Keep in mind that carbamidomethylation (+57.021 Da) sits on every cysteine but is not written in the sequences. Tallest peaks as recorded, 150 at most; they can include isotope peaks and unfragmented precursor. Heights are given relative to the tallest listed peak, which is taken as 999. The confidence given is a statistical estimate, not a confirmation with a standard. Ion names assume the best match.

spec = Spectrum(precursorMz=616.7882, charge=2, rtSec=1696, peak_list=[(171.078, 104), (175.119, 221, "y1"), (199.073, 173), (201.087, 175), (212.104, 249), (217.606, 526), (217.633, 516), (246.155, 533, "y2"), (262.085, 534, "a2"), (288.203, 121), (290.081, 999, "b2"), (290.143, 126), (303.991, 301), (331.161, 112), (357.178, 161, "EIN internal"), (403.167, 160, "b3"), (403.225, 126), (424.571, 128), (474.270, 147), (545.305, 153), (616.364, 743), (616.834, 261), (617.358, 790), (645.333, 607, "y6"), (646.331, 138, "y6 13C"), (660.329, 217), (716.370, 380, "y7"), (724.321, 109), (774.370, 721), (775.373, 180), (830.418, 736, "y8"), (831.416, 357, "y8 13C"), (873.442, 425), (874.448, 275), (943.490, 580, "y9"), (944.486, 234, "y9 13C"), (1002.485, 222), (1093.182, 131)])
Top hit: CEINAGVQDAR [very strong, 99%]
Formula: C48H81N17O19S
Error: +0.3 ppm
Bond coverage: 6 of 10
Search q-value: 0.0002
From protein: ADP-ribosylation factor-like protein 9 (arl9, Q0P495)
Position in protein: 221-231
Taxon: Danio rerio
Observed mass: 1231.562 Da

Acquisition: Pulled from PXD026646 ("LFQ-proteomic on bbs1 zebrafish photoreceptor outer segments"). The sample was prepared from Danio rerio. Sample details: material: photoreceptor outer segments (retina); genotype: bbs1 knockout; time: adult, 5 months; extract: sucrose gradient enriched outer segments. Enzyme: trypsin. Measured on Q Exactive HF (HCD).